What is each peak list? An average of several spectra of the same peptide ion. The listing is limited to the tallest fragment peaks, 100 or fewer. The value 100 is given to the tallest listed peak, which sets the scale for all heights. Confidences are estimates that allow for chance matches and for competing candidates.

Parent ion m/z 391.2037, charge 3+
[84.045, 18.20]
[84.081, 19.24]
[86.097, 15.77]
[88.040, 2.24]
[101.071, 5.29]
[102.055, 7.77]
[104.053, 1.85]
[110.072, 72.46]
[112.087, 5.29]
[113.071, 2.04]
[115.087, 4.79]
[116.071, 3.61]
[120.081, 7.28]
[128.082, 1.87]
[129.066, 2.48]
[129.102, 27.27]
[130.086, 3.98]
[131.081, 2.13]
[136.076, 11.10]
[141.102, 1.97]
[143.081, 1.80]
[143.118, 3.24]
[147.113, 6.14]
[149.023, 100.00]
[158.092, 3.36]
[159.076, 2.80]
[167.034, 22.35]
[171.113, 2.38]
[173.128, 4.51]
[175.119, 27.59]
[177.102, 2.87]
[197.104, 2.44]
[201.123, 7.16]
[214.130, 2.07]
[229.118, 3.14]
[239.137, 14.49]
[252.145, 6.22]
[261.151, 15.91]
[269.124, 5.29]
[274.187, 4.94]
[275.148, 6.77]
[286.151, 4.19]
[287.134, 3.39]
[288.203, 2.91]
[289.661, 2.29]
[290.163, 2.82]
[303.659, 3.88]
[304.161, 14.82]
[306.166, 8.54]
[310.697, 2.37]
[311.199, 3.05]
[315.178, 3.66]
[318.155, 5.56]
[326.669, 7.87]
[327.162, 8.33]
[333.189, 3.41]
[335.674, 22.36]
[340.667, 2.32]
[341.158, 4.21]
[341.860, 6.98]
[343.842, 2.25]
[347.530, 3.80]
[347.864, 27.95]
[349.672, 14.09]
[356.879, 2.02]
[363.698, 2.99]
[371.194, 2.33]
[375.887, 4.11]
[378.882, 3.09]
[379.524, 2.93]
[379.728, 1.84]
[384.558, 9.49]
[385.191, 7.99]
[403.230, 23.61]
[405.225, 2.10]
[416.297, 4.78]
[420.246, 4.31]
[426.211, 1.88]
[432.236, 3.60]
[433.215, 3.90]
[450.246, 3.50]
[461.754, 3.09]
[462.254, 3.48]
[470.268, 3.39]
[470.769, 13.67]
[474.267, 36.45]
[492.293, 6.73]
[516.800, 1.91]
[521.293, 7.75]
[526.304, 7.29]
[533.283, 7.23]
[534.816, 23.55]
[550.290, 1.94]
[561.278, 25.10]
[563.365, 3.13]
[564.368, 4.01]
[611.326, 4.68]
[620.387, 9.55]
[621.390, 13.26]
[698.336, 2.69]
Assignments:
175.12,y1
304.16,y2
403.23,y3
474.27,y4
611.33,y5
306.17,y5++
286.15,b2
433.22,b3
561.28,b4
698.34,b5
349.67,b5++
385.19,b6++
158.09,y1-NH3
287.13,y2-NH3
269.12,b2-NH3
340.67,b5-H2O++
341.16,b5-NH3++
426.21,b7-NH3++
102.06,a1
405.23,a3
533.28,a4
432.24,RFQ internal
84.05,imm(E-H2O)
101.07,imm(Q)
110.07,imm(H)
112.09,imm(R-NH3)
120.08,imm(F)
Candidates, best first:
#1 ERFQHAVER (99%)
Mods: none
Theoretical neutral mass: 1170.5894 Da
Matched intensity: 36%
From protein: Carbamoyl phosphate synthase large chain (carB, P00968)
Protein's organism: Escherichia coli
Residues whose order the peaks leave open: E1-R2

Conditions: Organism(s): Escherichia coli. Fragmentation method: HCD.